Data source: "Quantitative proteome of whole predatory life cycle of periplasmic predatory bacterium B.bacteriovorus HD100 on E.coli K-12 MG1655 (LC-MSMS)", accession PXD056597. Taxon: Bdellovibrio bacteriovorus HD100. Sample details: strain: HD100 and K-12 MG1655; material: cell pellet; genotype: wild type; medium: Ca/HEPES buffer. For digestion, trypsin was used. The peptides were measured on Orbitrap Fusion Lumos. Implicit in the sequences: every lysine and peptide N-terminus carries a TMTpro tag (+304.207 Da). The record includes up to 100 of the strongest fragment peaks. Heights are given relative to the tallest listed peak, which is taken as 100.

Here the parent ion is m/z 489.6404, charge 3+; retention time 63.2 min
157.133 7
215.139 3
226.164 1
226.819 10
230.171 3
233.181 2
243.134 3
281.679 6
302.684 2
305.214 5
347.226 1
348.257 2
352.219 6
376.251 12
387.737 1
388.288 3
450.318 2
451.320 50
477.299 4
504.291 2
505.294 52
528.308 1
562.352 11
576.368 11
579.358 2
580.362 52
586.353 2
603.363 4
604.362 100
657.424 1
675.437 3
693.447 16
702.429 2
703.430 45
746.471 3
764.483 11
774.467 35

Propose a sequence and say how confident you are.
AEVVALEK
Match confidence: secure
Next best: none found

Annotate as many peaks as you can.
internal-LE-CO = 215.139, y1^2 = 226.164, internal-LE = 243.134, y2-H2O^2 = 281.679, tag ion = 305.214, y3^2 = 347.226, a1 = 348.257, b1 = 376.251, y1 = 451.320, a2 = 477.299, b2 = 505.294, y2-H2O = 562.352, a3 = 576.368, y2 = 580.362, b3-H2O = 586.353, b3 = 604.362, y3-H2O = 675.437, y3 = 693.447, b4 = 703.430, y4-H2O = 746.471, y4 = 764.483, b5 = 774.467

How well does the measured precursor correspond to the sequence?
Computed m/z 489.6407, giving -0.5 ppm error.

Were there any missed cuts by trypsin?
There are none.